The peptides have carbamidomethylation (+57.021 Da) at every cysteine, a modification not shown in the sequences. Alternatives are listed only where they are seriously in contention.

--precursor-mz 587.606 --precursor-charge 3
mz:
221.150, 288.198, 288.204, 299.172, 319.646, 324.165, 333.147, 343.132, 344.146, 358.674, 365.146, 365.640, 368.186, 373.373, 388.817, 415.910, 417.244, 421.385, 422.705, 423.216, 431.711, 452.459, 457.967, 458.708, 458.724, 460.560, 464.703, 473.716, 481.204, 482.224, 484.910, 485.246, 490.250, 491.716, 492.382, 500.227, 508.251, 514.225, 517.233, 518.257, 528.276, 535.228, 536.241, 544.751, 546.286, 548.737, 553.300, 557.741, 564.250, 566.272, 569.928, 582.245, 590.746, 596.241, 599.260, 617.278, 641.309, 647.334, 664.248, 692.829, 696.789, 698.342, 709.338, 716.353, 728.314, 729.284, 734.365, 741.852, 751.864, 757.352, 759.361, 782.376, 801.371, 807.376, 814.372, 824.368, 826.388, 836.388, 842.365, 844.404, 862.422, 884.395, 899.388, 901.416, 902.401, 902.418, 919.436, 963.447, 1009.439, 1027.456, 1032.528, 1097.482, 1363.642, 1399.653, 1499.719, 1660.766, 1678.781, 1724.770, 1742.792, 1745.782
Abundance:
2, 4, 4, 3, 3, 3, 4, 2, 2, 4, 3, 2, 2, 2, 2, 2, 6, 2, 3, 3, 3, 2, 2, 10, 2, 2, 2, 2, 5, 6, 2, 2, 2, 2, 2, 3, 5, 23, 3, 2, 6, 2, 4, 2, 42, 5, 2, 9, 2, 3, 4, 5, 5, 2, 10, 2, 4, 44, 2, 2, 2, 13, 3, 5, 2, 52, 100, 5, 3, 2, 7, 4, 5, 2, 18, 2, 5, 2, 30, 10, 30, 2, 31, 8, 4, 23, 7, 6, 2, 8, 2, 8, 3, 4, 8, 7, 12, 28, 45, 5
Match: N(+0.98)EVHTM(+15.99)LGQSTEEIR
Probability correct: 95%
Mods: deamidation on N1 and oxidation on M6
Explained intensity: 65%
Backbone bonds with an ion: 11 of 14
Protein match: Apolipoprotein E (Apoe, P08226)
Residues: 130-144
Observed mass: 1759.796 Da
Explained peaks:
288.20	y2
299.17	int. LGQ
324.17	y5²⁺
344.15	b3
365.15	b6²⁺
417.24	y3
422.71	y7-H2O²⁺
431.71	y7²⁺
481.20	b4
508.25	y9-NH3²⁺
514.23	b9²⁺
528.28	y4-H2O
546.29	y4
548.74	b10-H2O²⁺
557.74	b10²⁺
564.25	b5-H2O
566.27	precursor-CH4SO³⁺
582.25	b5
599.26	b11-H2O²⁺
647.33	y5
709.34	y12²⁺
716.35	y6-H2O
728.31	b13-H2O²⁺
729.28	b6
734.37	y6
814.37	a7
824.37	b7-H2O
842.37	b7
844.40	y7-H2O
862.42	y7
899.39	b8
902.42	y8-NH3
919.44	y8
963.45	b9-CH4SO
1009.44	b9-H2O
1027.46	b9
1032.53	y9
1399.65	y12-H2O
1499.72	y13-NH3

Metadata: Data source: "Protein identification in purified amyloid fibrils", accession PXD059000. Species: Mus musculus. Proteins were cut into peptides with trypsin. Note that the instrument was timsTOF Pro 2.